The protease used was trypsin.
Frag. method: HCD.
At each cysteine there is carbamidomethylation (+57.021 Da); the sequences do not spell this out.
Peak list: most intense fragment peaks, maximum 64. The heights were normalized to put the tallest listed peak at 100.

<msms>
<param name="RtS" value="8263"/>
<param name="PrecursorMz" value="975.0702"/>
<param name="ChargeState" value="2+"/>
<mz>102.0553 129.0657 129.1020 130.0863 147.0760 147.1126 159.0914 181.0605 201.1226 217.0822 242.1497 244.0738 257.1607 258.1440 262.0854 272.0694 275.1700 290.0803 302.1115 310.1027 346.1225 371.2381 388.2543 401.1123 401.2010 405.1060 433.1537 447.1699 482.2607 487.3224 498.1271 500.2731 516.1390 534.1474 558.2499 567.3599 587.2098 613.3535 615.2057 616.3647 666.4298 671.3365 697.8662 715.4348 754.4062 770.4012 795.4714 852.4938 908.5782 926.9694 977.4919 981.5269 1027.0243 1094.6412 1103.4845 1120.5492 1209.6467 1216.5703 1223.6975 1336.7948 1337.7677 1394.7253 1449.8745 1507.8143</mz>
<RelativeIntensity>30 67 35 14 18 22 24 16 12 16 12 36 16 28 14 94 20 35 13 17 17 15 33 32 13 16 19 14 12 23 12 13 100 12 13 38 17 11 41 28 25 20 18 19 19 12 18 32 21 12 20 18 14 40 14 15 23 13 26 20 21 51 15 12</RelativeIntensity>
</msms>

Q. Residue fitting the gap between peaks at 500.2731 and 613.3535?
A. That is a gap of 113.0804, so it matches leucine or isoleucine (L/I) (residue mass 113.0841).

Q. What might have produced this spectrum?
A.
1. LSEAVLLESVLEVPVPVR (0.99)

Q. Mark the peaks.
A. y3 371.24 | y5 567.36 | y6 666.43 | y7 795.47 | y10 1094.64 | y11 1223.70 | y12 1336.79 | y13 1449.87 | b2 201.12 | b4 401.20 | b5 500.27 | b6 613.35 | y2-NH3 257.16 | b5-H2O 482.26 | imm E 102.06
Likely also present: ECEDVMDWINDKEAIVTSEELGQDLEHVEVLQK/4 at m/z 975.96, with y1 147.11 | y2 275.17 | b2 290.08 | y3 388.25 | y4 487.32 | b4 534.15 | y5 616.36 | y6 715.43 | y7 852.49 | y8 981.53 | y10 1209.65 | y12 1394.73 | y13 1507.81